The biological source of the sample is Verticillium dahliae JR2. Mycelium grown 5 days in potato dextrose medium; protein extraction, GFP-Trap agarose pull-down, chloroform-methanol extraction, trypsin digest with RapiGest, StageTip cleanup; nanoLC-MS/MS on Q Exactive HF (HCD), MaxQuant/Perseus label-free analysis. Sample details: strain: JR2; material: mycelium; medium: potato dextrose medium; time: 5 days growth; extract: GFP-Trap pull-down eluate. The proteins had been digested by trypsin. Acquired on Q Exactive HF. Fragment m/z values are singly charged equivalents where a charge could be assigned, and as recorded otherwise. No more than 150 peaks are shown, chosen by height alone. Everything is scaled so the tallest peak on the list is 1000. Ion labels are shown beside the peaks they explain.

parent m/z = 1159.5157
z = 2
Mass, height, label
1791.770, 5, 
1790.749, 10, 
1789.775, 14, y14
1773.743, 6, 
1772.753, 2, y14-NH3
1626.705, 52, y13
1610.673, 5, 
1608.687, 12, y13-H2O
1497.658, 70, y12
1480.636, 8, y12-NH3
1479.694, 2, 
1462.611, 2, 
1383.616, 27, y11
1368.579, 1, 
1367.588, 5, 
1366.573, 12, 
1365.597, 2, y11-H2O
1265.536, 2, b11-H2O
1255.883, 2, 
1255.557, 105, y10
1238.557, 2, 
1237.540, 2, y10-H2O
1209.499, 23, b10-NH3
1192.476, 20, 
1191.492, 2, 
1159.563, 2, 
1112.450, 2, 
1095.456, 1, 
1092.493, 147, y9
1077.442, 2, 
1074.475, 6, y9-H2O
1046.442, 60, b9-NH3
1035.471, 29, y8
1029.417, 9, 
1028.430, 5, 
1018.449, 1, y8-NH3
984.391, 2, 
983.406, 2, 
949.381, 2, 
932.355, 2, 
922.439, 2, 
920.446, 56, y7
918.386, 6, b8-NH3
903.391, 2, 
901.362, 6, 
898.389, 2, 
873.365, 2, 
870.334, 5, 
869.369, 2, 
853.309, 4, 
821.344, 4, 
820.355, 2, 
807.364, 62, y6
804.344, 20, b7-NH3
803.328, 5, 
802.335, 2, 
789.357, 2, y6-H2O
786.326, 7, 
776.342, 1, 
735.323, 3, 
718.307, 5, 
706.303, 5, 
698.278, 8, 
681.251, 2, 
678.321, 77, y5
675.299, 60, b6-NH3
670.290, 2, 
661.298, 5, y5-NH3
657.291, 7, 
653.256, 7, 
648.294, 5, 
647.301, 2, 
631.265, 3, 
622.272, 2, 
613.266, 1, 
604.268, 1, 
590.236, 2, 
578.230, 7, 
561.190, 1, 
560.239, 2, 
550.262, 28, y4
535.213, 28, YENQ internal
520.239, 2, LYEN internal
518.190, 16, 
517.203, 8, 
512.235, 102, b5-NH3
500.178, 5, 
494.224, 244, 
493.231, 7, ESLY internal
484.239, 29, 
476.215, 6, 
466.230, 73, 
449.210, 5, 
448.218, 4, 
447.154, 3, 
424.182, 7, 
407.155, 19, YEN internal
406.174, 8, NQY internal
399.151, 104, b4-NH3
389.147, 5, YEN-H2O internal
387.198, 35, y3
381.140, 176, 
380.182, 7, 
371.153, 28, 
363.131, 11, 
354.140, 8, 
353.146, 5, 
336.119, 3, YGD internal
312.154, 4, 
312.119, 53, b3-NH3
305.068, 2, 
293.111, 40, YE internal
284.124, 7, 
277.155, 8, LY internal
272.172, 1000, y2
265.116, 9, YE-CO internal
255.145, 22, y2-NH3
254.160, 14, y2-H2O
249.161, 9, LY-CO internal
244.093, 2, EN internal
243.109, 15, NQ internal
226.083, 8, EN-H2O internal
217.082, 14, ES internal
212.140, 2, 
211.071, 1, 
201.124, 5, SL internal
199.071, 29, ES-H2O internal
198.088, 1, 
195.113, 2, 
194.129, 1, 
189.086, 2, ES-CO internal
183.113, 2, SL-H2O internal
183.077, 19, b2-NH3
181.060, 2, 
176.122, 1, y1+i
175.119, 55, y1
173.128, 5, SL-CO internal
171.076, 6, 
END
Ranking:
  QAESLYENQYGDLEQYDPR - 99%
Modified residues: none; Theoretical neutral mass: 2317.0135 Da; Cleavages seen: 14 of 18; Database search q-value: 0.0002; Protein: CipC protein (BJF96_g9364, A0AA44W9M4)